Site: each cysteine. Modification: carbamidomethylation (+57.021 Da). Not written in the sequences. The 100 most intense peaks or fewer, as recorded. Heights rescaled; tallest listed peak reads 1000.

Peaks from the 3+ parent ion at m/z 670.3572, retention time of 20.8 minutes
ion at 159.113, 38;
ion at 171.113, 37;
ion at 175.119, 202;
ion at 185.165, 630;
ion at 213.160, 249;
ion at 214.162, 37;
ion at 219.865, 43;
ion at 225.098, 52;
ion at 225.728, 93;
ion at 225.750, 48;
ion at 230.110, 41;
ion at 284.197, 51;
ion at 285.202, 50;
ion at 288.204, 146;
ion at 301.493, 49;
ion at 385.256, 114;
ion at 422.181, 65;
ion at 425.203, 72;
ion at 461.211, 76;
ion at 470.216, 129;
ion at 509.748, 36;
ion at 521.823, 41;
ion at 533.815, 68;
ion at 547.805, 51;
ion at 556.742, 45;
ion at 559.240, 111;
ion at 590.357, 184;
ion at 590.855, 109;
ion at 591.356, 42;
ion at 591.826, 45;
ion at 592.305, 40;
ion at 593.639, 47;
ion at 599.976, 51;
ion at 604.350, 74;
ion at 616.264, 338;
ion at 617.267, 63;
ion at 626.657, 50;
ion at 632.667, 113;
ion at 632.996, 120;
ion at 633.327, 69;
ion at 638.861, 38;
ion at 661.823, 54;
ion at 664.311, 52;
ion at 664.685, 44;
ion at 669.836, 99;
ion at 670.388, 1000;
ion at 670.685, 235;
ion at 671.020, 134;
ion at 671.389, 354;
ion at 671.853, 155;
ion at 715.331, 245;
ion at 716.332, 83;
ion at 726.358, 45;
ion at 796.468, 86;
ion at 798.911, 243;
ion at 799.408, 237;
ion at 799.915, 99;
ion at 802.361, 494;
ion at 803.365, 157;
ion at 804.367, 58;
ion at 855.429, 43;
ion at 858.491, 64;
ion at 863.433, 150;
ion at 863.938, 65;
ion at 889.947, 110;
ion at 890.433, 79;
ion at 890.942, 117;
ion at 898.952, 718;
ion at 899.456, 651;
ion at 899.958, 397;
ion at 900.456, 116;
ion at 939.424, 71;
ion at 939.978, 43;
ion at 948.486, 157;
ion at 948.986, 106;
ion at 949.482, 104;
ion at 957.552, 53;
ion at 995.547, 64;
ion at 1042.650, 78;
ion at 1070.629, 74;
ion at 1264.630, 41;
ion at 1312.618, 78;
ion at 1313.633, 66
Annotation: internal VA = 171.113, y1 = 175.119, a2 = 185.165, b2 = 213.160, b2 isotope = 214.162, internal HS = 225.098, b3 = 284.197, internal KR = 285.202, y3 = 422.181, y8-H2O^2+ = 461.211, y8^2+ = 470.216, y4 = 559.240, b10^2+ = 604.350, y5 = 616.264, y5 isotope = 617.267, b11-H2O^2+ = 638.861, precursor-NH3^3+ = 664.685, y6 = 715.331, y6 isotope = 716.332, y12-NH3^2+ = 726.358, y13^2+ = 798.911, y13^2+ isotope = 799.408, y13^2+ 2nd isotope = 799.915, y7 = 802.361, y7 isotope = 803.365, y7 2nd isotope = 804.367, y14^2+ = 863.433, y14^2+ isotope = 863.938, y15-H2O^2+ = 889.947, y15-NH3^2+ = 890.433, y15-NH3^2+ isotope = 890.942, y15^2+ = 898.952, y15^2+ isotope = 899.456, y15^2+ 2nd isotope = 899.958, y15^2+ 3rd isotope = 900.456, y8 = 939.424, y16-NH3^2+ = 939.978, y16^2+ = 948.486, y16^2+ isotope = 948.986, y16^2+ 2nd isotope = 949.482, b8 = 957.552, b9 = 1070.629, y11 = 1312.618
Match: IVAEKRPYLHSVGHCSR
Confidence in the match: confident, 99%
Modified residues: only the fixed ones
Elemental formula: C87H141N29O24S
Calculated monoisotopic mass: 2008.0425 Da
Mass error: +3.6 ppm
Intensity explained: 62%
Bonds covered: 13 of 16
Precursor neutral mass: 2008.050 Da
Order taken from the database: K5-R6, P7-Y8, C15-S16

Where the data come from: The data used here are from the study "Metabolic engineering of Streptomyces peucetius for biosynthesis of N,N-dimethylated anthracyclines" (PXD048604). Material from Streptomyces peucetius subsp. caesius was analysed. Digestion: trypsin. Fragment spectra were generated by HCD and measured on Q Exactive HF.